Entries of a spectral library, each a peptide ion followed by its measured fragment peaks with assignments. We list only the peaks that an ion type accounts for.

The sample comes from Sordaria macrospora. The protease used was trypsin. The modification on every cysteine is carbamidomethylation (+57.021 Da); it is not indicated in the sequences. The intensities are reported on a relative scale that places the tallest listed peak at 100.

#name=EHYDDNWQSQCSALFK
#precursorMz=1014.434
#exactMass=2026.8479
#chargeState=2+
peak_mz;INTENSITY;Annotation
267.108;100.0;b2
249.098;69.1;b2-H2O
940.449;57.5;y8
294.181;45.6;y2
1068.507;36.0;y9
430.173;32.3;b3
756.254;28.5;b6-H2O
1005.923;22.1;precursor-NH3(2+)
960.350;21.2;b7
412.158;19.9;b3-H2O
565.332;19.1;y5
147.110;18.0;y1
407.263;17.2;y3
942.326;15.7;b7-H2O
1761.744;15.1;y14
1368.640;14.8;y11
527.189;14.6;b4-H2O
725.356;14.2;y6
1051.489;12.5;y9-NH3
642.217;11.0;b5-H2O
1071.393;10.4;b8-NH3
1088.391;8.3;b8
478.301;7.6;y4
1254.606;7.2;y10
1717.663;6.5;b14-NH3
660.217;4.7;b5
853.426;4.4;y7
239.116;4.2;a2
545.198;3.9;b4
216.097;3.6;internal QS
Est. probability: 99%

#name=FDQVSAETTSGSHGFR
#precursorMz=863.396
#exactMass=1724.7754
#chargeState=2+
peak_mz;INTENSITY;Annotation
1236.560;100.0;y12
949.450;34.6;y9
391.161;33.2;b3
1149.525;32.3;y11
1078.492;32.3;y10
1335.628;17.6;y13
848.402;17.2;y8
747.354;12.0;y7
1218.555;8.2;y12-H2O
263.103;7.7;b2
660.323;7.2;y6
490.228;6.8;b4
379.209;6.2;y3
244.093;6.0;internal DQ
120.078;5.8;F immonium
1060.481;5.5;y10-H2O
462.235;5.1;a4
200.140;4.2;internal QV-CO
723.833;4.0;y14-NH3(2+)
516.266;3.9;y4
618.782;3.4;y12(2+)
603.300;3.3;y5
723.344;3.3;y14-H2O(2+)
343.161;3.3;internal DQV
235.107;3.2;a2
228.134;2.9;internal QV
175.119;2.8;y1
1219.536;2.7;y12-NH3
630.285;2.6;b6-H2O
854.386;2.4;precursor-H2O(2+)
732.341;2.3;y14(2+)
363.166;2.2;a3
668.315;2.2;y13(2+)
1192.516;1.9;b12-H2O
322.187;1.7;y2
373.150;1.7;b3-H2O
559.252;1.7;b5-H2O
648.303;1.6;b6
1317.633;1.5;y13-H2O
789.859;1.5;y15(2+)
297.155;1.3;internal QVS-H2O
931.438;1.2;y9-H2O
315.167;1.1;internal QVS
575.265;1.1;y11(2+)
577.261;1.0;b5
Est. probability: 99%

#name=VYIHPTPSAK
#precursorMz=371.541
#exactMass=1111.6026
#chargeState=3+
peak_mz;INTENSITY;Annotation
600.335;100.0;y6
110.071;69.8;H immonium
136.076;64.5;Y immonium
402.234;63.9;y4
251.150;35.3;internal IH
414.213;34.5;internal YIH
235.143;30.1;a2
369.201;29.1;y7(2+)
249.159;24.6;internal YI-CO
582.324;18.0;y6-H2O
129.102;16.1;y1-H2O
147.113;13.7;y1
86.097;13.5;L/I immonium
84.081;13.5;K-NH3 immonium
737.391;12.8;y7
130.086;11.7;y1-NH3
223.155;10.1;internal IH-CO
503.284;9.8;y5
218.150;9.3;y2
507.271;8.0;y9(2+)
263.140;6.2;b2
360.194;5.9;y7-H2O(2+)
384.221;5.8;y4-H2O
719.378;5.3;y7-H2O
199.107;5.1;internal PT
305.180;5.0;y3
238.118;4.0;internal PSA-H2O
171.113;3.8;internal PT-CO
235.119;3.4;internal HP
850.469;3.1;y8
485.271;3.1;y5-H2O
277.154;2.8;internal YI
300.669;2.6;y6(2+)
454.227;2.6;internal PTPSA
185.092;2.0;internal PS
256.129;1.9;internal PSA
Est. probability: 99%